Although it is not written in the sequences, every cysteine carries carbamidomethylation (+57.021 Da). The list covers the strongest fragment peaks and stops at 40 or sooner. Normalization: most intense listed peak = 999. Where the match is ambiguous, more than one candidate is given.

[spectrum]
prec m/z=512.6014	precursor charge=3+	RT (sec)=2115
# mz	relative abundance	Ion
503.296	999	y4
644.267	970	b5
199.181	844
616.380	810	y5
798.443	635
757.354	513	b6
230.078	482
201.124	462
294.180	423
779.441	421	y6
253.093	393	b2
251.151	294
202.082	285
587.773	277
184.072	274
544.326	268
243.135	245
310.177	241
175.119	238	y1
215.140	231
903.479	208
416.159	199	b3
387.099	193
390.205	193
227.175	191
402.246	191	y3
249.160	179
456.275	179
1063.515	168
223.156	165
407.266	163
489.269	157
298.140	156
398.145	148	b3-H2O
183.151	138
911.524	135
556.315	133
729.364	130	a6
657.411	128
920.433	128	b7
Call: HDYLDIYLTNLR
Est. probability: 99%
Mods: none; Molecular formula: C70H106N18O21; Precursor mass error: +2.8 ppm; Share of listed intensity explained: 41%; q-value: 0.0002; Measured neutral mass: 1534.782 Da
Probable co-eluting peptide: NDIECDMLHIFK (3+, m/z 512.24): b2 230.078, y2 294.180, y3 407.266, y4 544.326, y5 657.411, y7 903.479, y8 1063.515

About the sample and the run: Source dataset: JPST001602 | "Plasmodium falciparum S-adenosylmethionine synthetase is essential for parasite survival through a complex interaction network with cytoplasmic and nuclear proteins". Sample conditions: organism: Plasmodium falciparum; strain: NF54; extract: streptavidin pull-down of biotinylated proteins; method: nanoLC-MS/MS Orbitrap Exploris 480 DDA positive mode. Peptides were generated by digestion with trypsin. The data were collected using HCD fragmentation.